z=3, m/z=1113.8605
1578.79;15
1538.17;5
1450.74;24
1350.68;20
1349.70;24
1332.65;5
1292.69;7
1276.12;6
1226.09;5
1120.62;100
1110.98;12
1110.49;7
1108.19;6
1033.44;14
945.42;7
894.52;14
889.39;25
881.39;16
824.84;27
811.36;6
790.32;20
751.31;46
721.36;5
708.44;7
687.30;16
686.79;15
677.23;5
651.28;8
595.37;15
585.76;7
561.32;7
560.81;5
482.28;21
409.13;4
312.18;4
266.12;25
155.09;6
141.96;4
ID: HQ(+0.98)C(+57.02)SYLVGSHMAEFLQTGGDPEWLLGLHR
Confidence: 0.60
Measured neutral mass: 3338.560 Da
Fragment ions: 312.18 y2 +HR, 482.28 y4 +GL, 595.37 y5 +L, 708.44 y6 +L, 894.52 y7 +W, 1120.62 y9 +PE, 560.81 y9++, 1292.69 y11 +GD, 1349.70 y12 +G, 1450.74 y13 +T, 1578.79 y14 +Q, 1226.09 y22++, 677.23 b5, 790.32 b6 +L, 889.39 b7 +V, 1033.44 b9 +GS, 585.76 b10++ +H, 651.28 b11++ +M, 686.79 b12++ +A, 751.31 b13++ +E, 824.84 b14++ +F, 881.39 b15++ +L, 945.42 b16++ +Q, 1110.49 b20++, 1332.65 y12-NH3, 409.13 b3-H2O, 1108.19 precursor-NH3+++, 687.30 b12++ iso1

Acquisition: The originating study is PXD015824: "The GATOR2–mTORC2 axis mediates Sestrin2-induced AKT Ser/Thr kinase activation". Taxon: Homo sapiens. Experimental condition: strain: HepG2; material: cell lysate; extract: anti-Flag pull-down; time: 24 h after adenovirus. Proteins were subjected to digestion with trypsin. Run on Orbitrap Fusion, fragmented with HCD.